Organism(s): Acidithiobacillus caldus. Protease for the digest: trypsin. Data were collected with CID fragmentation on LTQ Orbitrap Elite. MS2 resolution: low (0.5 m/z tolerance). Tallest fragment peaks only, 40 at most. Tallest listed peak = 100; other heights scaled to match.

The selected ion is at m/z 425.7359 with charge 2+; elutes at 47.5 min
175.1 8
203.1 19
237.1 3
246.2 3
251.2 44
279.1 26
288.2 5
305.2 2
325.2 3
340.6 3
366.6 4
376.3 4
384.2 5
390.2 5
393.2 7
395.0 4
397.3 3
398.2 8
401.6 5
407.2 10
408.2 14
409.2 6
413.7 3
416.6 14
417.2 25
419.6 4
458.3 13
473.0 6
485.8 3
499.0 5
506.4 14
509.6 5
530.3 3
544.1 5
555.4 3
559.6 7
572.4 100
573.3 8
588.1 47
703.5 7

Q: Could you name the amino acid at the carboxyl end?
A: It is arginine (R).

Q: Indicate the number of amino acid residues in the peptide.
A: It contains 7 residues.

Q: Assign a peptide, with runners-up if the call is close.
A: FMNGLLR
ID confidence: very strong

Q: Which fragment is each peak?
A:
572.4 → y5
251.2 → a2
279.1 → b2
416.6 → p-H2O²⁺
458.3 → y4
573.3 → y5+i
703.5 → y6
393.2 → b3
288.2 → y2
376.3 → b3-NH3
555.4 → y5-NH3

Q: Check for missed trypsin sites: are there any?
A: Missed cleavages: none.

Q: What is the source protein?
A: Large ribosomal subunit protein bL20 (rplT, A0A1E7YRD9), residues 79 to 85 (shared; other genes: 1).

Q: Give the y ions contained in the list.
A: y2, y4, y5 and y6.

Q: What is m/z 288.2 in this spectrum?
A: The peak at m/z 288.2 is assigned to y2, which represents the last 2 residues (LR), charge 1+.